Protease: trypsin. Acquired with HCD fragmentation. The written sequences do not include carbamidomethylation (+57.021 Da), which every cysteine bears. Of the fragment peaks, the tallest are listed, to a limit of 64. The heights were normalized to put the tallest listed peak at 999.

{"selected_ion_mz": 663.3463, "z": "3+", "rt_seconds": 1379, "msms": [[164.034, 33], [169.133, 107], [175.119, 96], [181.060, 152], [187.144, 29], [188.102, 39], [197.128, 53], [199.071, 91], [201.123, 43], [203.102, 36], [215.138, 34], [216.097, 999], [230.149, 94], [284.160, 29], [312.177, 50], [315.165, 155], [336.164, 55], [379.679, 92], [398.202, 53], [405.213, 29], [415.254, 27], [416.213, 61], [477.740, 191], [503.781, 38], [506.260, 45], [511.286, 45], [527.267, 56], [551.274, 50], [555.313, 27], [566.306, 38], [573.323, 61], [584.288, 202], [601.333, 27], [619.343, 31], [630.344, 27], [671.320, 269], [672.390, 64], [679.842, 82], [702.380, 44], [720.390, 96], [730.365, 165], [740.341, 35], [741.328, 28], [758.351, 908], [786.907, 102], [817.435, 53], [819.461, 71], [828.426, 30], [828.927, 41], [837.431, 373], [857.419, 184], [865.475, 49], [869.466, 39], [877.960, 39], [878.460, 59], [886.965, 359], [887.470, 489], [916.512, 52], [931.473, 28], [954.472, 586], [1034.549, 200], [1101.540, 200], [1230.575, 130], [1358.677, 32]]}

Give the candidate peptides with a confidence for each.
SQVTLTKEFPVSSGSQHR [secure, 99%]

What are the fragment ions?
169.133: internal PV-CO; 175.119: y1; 187.144: internal TL-CO; 188.102: a2; 197.128: internal PV; 199.071: b2-NH3; 201.123: internal VT; 215.138: internal TL; 216.097: b2; 230.149: internal TK; 284.160: internal PVS; 312.177: y2; 315.165: b3; 336.164: y6 2+; 379.679: y7 2+; 398.202: b4-H2O; 405.213: internal KEF; 415.254: internal VTLT; 416.213: b4; 477.740: y9 2+; 506.260: internal TKEF; 511.286: b5-H2O; 527.267: y4; 551.274: y10 2+; 566.306: b10 2+; 584.288: y5; 630.344: b6; 671.320: y6; 679.842: y12 2+; 730.365: y13 2+; 740.341: y7-H2O; 741.328: y7-NH3; 758.351: y7; 786.907: y14 2+; 828.426: y15-H2O 2+; 828.927: y15-H2O 2+ 13C; 837.431: y15 2+; 857.419: y8; 869.466: b8-H2O; 877.960: y16-H2O 2+; 878.460: y16-NH3 2+; 886.965: y16 2+; 887.470: y16 2+ 13C; 954.472: y9; 1034.549: b9; 1101.540: y10; 1230.575: y11; 1358.677: y12

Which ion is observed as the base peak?
m/z 216.097 is due to b2, that is, the first 2 residues (SQ), charge 1+.